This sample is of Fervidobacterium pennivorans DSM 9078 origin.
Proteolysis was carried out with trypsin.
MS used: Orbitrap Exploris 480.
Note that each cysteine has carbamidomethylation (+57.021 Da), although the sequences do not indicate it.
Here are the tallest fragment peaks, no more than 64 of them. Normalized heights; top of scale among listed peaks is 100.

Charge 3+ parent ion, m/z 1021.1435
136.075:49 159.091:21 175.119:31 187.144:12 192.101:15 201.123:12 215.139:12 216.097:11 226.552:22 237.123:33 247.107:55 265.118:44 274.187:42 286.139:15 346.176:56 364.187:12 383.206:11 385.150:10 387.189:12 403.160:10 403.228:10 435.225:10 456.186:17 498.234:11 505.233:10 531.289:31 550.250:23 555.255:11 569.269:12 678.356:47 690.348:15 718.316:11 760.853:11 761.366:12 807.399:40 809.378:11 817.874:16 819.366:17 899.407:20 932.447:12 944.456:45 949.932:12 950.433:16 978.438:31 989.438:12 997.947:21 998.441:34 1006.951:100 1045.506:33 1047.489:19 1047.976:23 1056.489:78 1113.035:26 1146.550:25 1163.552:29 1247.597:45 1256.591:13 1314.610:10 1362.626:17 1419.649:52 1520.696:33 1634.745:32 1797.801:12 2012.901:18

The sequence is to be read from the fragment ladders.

With a charge of 3+, the precursor at m/z 1021.1435 amounts to 3060.409 Da as a neutral molecule.

y ladder as read from the C-terminus, with water plus a proton (19.018) as the base:
y1 175.119: +156.101 = R
y2 274.187: +99.068 = V
y3 403.228: +129.041 = E
y ion 531.289: +128.061 = a gap, perhaps Q, or A + G
y ion 678.356: +147.067 = F
y ion 807.399: +129.043 = E
y ion 944.456: +137.057 = H
y ion 1045.506: +101.050 = T
y ion 1146.550: +101.044 = T
y ion 1247.597: +101.047 = T
y ion 1362.626: +115.029 = D
y ion 1419.649: +57.023 = G
y ion 1520.696: +101.047 = T
y ion 1634.745: +114.049 = N
y ion 1797.801: +163.056 = Y
y ion 2012.901: +215.100 = a gap, perhaps N + T, or Q + S
From the final y ion to the whole peptide (MH+): 1048.51 = an unresolved gap

The b series goes from the N-terminus, and its starting value is a proton (1.007):
b2 265.118: +264.111 = a gap, perhaps T + Y
b3 364.187: +99.069 = V
b4 435.225: +71.038 = A
b5 550.250: +115.025 = D

The complement of y 2012.901 lies 499.27 from b 550.250: an unresolved gap

These singly charged ions give only part of the sequence: [264.111 Da]VAD[499.27 Da][215.100 Da]YNTGDTTTHEF[128.061 Da]EVR.

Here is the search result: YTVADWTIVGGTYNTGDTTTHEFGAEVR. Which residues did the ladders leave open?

YT accounts for the 264.111 gap (calc. 264.111).
WTIV accounts for the 499.27 gap (calc. 499.279).
GGT accounts for the 215.100 gap (calc. 215.091).
GA accounts for the 128.061 gap (calc. 128.059).
Total: 3060.410 Da calculated, 3060.409 Da from the precursor.

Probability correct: 99%
Interpreted peaks: {"175.119": "y_1", "274.187": "y_2", "403.228": "y_3", "531.289": "y_5", "678.356": "y_6", "807.399": "y_7", "944.456": "y_8", "1045.506": "y_9", "1146.550": "y_10", "1247.597": "y_11", "1362.626": "y_12", "1419.649": "y_13", "1520.696": "y_14", "760.853": "y_14++", "1634.745": "y_15", "817.874": "y_15++", "1797.801": "y_16", "899.407": "y_16++", "949.932": "y_17++", "978.438": "y_18++", "2012.901": "y_19", "1006.951": "y_19++", "1056.489": "y_20++", "1113.035": "y_21++", "1256.591": "y_23++", "265.118": "b_2", "364.187": "b_3", "435.225": "b_4", "550.250": "b_5", "997.947": "y_19-H2O++", "998.441": "y_19-NH3++", "1047.489": "y_20-H2O++", "1047.976": "y_20-NH3++", "247.107": "b_2-H2O", "346.176": "b_3-H2O", "718.316": "b_6-H2O", "819.366": "b_7-H2O", "932.447": "b_8-H2O", "237.123": "a_2", "187.144": "int(TI-CO)", "201.123": "int(TV)", "215.139": "int(TI)", "216.097": "int(NT)", "286.139": "int(VAD)", "385.150": "int(DWT-H2O)", "387.189": "int(TVAD)", "403.160": "int(DWT)", "136.075": "imm(Y)", "159.091": "imm(W)", "950.433": "y_17++ iso1"}